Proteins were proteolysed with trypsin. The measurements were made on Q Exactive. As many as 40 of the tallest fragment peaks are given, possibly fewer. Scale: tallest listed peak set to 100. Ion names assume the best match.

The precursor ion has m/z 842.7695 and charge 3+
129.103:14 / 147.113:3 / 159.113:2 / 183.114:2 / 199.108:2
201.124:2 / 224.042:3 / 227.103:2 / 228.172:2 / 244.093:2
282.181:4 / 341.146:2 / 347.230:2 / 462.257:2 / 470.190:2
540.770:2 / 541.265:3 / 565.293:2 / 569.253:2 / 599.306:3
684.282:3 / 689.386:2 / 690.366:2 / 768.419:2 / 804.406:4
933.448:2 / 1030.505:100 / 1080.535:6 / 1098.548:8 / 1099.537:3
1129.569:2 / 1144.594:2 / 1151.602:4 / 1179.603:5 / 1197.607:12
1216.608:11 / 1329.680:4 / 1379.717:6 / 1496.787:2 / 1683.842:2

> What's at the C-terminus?
Lysine [K].

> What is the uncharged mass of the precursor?
Result 2525.287 Da; calc: (m/z − 1.00728) × 3.

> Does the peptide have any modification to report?
Yes, this peptide carries deamidation on N8.

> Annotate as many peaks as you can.
  129.103 y1-H2O+
  147.113 y1+
  183.114 int LS-H2O
  199.108 int PE-CO
  201.124 int LS
  227.103 int PE
  228.172 b2+
  244.093 int NE
  341.146 int PNE
  347.230 y3+
  462.257 y4+
  470.190 int PEDQ
  540.770 b11-H2O++
  541.265 b11-NH3++
  565.293 y10++
  569.253 int PEDQV
  599.306 b12++
  684.282 int PEDQVD
  689.386 y6+
  690.366 b14-H2O++
  768.419 b7+
  804.406 y7+
  933.448 y8+
  1030.505 y9+
  1080.535 b11-H2O+
  1098.548 b11+
  1129.569 y10+
  1179.603 b12-H2O+
  1197.607 b12+
  1216.608 y11+
  1329.680 y12+
  1379.717 b14-H2O+
  1496.787 b15+

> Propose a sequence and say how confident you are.
1. KVPNELSN[Deamidated]GGTVISVPEDQVDSLK (confidence 0.90)

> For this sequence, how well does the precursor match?
Using the theoretical m/z of 842.7693, one obtains an error of +0.2 ppm.

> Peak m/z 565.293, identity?
Assignment for m/z 565.293: y10++, i.e. the last 10 residues (VPEDQVDSLK), charge 2+.